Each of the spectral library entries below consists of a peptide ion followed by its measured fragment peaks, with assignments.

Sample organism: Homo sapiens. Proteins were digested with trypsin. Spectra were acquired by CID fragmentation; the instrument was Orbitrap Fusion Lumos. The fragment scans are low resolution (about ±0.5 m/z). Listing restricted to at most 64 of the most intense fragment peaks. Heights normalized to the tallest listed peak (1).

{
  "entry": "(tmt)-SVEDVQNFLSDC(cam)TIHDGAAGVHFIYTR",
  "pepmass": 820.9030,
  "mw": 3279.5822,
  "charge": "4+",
  "m_z": [380.16, 416.28, 418.81, 439.24, 444.52, 492.60, 501.43, 545.36, 552.38, 574.94, 596.55, 606.79, 631.44, 645.37, 654.05, 660.37, 661.29, 674.29, 699.33, 700.36, 711.90, 722.64, 759.38, 760.38, 761.02, 779.14, 799.03, 812.37, 829.43, 836.38, 837.43, 855.91, 861.63, 874.77, 887.47, 888.46, 901.24, 909.65, 910.59, 967.20, 968.01, 992.54, 1001.59, 1002.49, 1010.71, 1011.52, 1045.81, 1058.28, 1063.44, 1067.30, 1068.10, 1109.74, 1140.79, 1141.58, 1145.48, 1148.55, 1149.58, 1174.15, 1189.20, 1191.59, 1197.47, 1198.10, 1223.40, 1261.73],
  "intensity": [0.06, 0.04, 0.12, 0.04, 0.05, 0.04, 0.17, 0.05, 0.11, 0.39, 0.06, 0.10, 0.04, 0.04, 0.05, 0.34, 0.11, 0.13, 0.17, 0.06, 0.10, 0.15, 0.26, 0.09, 0.05, 0.08, 0.14, 0.08, 0.04, 0.17, 0.07, 0.05, 0.11, 0.10, 0.16, 0.08, 0.04, 0.17, 0.11, 0.22, 0.06, 0.05, 0.31, 0.11, 1.00, 0.16, 0.05, 0.08, 0.04, 0.65, 0.09, 0.05, 0.20, 0.06, 0.06, 0.08, 0.04, 0.10, 0.05, 0.05, 0.08, 0.23, 0.20, 0.05],
  "ann": ["", "b2", "y6^2", "y3", "", "", "b7^2", "b3", "y4", "b8^2", "y11^2", "y16^3", "", "", "y12^2", "b4", "b4+i", "y18^3", "y5", "y5+i", "y19^3", "y13^2", "b5", "b5+i", "", "y14^2", "y21^3", "", "y15^2", "y6", "y6+i", "", "b22^3", "y23^3", "b6", "b6+i", "", "y16^2", "", "y17^2", "", "y8", "b7", "b7+i", "y18^2", "", "", "", "y9", "y19^2", "", "b18^2", "y20^2", "", "", "b8", "b8+i", "", "", "y11", "", "", "b21^2", ""]
}
Conf.: 99%

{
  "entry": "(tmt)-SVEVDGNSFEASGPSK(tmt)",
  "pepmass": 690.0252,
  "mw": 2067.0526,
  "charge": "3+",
  "m_z": [280.73, 376.22, 377.31, 447.31, 448.28, 489.32, 497.06, 545.99, 546.92, 559.59, 560.35, 561.26, 573.97, 581.53, 582.58, 617.37, 638.63, 644.36, 647.49, 651.35, 656.67, 657.56, 658.38, 659.39, 660.43, 661.38, 665.20, 668.36, 669.11, 672.25, 673.51, 674.42, 678.20, 680.65, 681.28, 704.38, 705.52, 712.34, 717.45, 718.25, 719.34, 720.27, 721.32, 726.47, 746.02, 755.03, 775.46, 817.57, 818.38, 819.39, 838.15, 845.82, 847.04, 850.52, 930.47, 931.40, 932.44, 977.46, 978.41, 979.36, 1003.48, 1017.53, 1018.45, 1164.62],
  "intensity": [0.11, 0.09, 0.05, 0.09, 0.05, 0.03, 0.06, 1.00, 0.08, 0.06, 0.62, 0.11, 0.16, 0.05, 0.05, 0.28, 0.11, 0.12, 0.26, 0.06, 0.05, 0.67, 0.35, 0.13, 0.11, 0.06, 0.06, 0.04, 0.41, 0.08, 0.16, 0.11, 0.08, 0.04, 0.07, 0.14, 0.04, 0.05, 0.08, 0.06, 0.09, 0.12, 0.06, 0.19, 0.47, 0.08, 0.05, 0.03, 0.06, 0.09, 0.04, 0.03, 0.08, 0.08, 0.05, 0.04, 0.09, 0.23, 0.24, 0.07, 0.05, 0.05, 0.05, 0.07],
  "ann": ["y3^2", "y1", "", "", "", "", "", "", "", "", "y3", "y3+i", "b9-H2O^2", "", "", "y4", "", "b4", "b10^2", "", "", "", "", "", "", "", "", "", "", "", "", "", "", "", "", "y5", "y5+i", "", "b12-H2O^2", "", "", "", "", "b12^2", "b13-H2O^2", "b13^2", "y6", "", "", "", "", "", "b15^2", "", "b7", "b7+i", "", "", "", "", "", "b8", "", "b9"]
}
Conf.: 99%